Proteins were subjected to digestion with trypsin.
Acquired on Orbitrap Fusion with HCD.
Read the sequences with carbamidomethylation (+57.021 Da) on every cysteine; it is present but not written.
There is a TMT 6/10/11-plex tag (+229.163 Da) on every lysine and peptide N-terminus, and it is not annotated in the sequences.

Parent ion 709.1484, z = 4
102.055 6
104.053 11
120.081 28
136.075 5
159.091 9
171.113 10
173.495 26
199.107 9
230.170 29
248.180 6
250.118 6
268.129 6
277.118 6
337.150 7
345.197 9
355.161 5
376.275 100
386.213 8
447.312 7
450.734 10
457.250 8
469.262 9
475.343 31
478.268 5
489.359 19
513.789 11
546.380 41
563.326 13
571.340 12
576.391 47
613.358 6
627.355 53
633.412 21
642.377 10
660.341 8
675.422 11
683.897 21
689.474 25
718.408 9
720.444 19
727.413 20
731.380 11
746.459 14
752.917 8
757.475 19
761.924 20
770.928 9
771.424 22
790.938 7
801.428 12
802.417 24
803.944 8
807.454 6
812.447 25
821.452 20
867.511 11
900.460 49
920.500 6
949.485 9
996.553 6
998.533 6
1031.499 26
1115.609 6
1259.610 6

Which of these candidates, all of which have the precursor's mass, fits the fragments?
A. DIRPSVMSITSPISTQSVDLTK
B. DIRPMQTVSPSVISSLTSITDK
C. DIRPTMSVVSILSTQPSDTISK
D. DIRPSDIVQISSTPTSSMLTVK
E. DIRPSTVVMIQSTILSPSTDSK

D.

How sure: secure
Labelled peaks:
  376.28 y1
  475.34 y2
  576.39 y3
  689.47 y4
  790.94 y13 2+
  345.20 b1
  457.25 b6 2+
  513.79 b7 2+
  563.33 b8 2+
  627.36 b9 2+
  683.90 b10 2+
  727.41 b11 2+
  770.93 b12 2+
  821.45 b13 2+
  920.50 b15 2+
  718.41 b11-H2O 2+
  761.92 b12-H2O 2+
  812.45 b13-H2O 2+
  998.53 b17-H2O 2+
  171.11 int. TP-CO
  199.11 int. TP
  104.05 immonium M
  230.17 intact tag
Probable co-eluting peptide: NVQAEEMVEFSSGLK (3+, m/z 709.38): y2 489.36, y3 546.38, b3 571.34, y4 633.41, b4 642.38, y5 720.44, y6 867.51, b6 900.46, y7 996.55, b7 1031.50, b9 1259.61